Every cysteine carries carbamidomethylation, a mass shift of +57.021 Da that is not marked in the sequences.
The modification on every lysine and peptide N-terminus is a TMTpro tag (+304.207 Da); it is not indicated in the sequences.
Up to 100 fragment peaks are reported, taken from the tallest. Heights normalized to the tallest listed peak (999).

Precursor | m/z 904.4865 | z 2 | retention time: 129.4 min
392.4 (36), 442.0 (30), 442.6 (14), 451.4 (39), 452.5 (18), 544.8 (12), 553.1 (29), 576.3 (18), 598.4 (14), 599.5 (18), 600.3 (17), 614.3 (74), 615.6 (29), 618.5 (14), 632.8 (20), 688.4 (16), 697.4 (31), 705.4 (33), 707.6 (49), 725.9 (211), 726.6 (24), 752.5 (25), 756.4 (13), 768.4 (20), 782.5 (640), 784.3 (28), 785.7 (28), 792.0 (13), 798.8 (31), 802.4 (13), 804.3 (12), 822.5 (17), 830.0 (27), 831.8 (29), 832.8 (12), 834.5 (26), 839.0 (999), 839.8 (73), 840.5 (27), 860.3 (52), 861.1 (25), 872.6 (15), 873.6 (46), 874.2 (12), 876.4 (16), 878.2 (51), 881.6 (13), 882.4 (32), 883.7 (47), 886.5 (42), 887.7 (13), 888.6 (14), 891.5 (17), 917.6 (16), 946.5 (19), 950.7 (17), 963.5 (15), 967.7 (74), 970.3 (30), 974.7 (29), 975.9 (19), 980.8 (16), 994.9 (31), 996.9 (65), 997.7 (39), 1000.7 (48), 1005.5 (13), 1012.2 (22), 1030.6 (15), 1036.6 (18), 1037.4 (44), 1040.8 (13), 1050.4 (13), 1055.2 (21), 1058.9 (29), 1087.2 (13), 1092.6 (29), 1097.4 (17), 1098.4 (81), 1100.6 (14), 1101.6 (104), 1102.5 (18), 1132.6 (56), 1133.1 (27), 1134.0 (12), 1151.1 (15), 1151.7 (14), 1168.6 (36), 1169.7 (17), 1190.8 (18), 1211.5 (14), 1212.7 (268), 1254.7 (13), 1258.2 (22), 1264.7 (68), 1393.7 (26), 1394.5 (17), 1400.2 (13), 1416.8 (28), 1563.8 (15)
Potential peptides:
  SPESEGPIYEGLIL (0.90)
Modified residues: only the fixed ones
Precursor mass error: +0.5 ppm
Share of listed intensity explained: 9%
Cleavages seen: 6 of 13
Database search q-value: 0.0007
From protein: Vacuolar protein sorting-associated protein 35 (Vps35, Q9EQH3)
Organism: Mus musculus
Neutral mass: 1806.958 Da
Peptide ends: one end was not made by the enzyme
Labelled peaks: b1 = 392.4 | b4 = 705.4 | y6 = 707.6 | b5 = 834.5 | b6-H2O = 873.6 | b8 = 1101.6 | b8 M+1 = 1102.5 | b9 = 1264.7 | b10 = 1393.7 | y13 = 1416.8

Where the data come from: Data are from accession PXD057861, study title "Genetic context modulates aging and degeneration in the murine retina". Biological source: Mus musculus. Recorded for this sample: material: retina; mixed conditions: nine mouse strains at 4, 12 and 18 months, both sexes, plus pooled carrier channel. Proteins were digested with trypsin. Mass spectrometer Orbitrap Eclipse, fragmentation CID. Low-resolution MS/MS; allow 0.5 m/z on fragment masses.